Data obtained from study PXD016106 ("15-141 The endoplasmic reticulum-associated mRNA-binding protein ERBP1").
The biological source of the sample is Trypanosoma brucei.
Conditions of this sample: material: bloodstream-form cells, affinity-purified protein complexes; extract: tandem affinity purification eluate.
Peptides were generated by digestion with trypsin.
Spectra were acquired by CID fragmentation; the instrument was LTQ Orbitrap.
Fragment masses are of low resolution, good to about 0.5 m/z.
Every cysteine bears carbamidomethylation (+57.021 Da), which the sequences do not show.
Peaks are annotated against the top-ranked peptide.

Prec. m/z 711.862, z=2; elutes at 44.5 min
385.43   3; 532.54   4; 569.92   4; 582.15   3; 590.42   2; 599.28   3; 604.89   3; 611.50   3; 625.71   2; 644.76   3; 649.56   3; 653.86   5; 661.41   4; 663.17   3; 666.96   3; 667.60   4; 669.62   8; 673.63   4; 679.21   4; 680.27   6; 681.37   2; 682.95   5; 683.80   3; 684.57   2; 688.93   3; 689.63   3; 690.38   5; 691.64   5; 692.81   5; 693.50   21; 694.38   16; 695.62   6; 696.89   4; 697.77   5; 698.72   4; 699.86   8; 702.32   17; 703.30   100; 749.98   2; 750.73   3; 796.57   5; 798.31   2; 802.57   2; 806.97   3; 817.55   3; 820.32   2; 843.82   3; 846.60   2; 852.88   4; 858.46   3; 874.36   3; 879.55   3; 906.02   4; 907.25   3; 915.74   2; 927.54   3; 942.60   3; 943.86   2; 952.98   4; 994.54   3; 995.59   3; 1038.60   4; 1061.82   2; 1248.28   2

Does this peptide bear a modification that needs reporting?
No modifications to list.

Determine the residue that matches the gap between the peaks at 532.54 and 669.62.
Gap of 137.08 observed, consistent with residue mass 137.06 for histidine (H).

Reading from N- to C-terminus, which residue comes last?
The residue is arginine (R).

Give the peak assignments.
y3 385.43
y4 532.54
y5 669.62
p-H2O++ 703.30
y7 915.74
b8 1038.60

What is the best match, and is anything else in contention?
QYSEFVHFPIR - strong, 95%

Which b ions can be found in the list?
b8.

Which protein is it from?
Lipophosphoglycan biosynthetic protein, putative (Tb03.28C22.1060, Q57W94), residues 242 to 252.

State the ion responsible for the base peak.
mz=703.30; ion=p-H2O++; description=the whole peptide after loss of water

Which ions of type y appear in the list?
y3, y4, y5 and y7.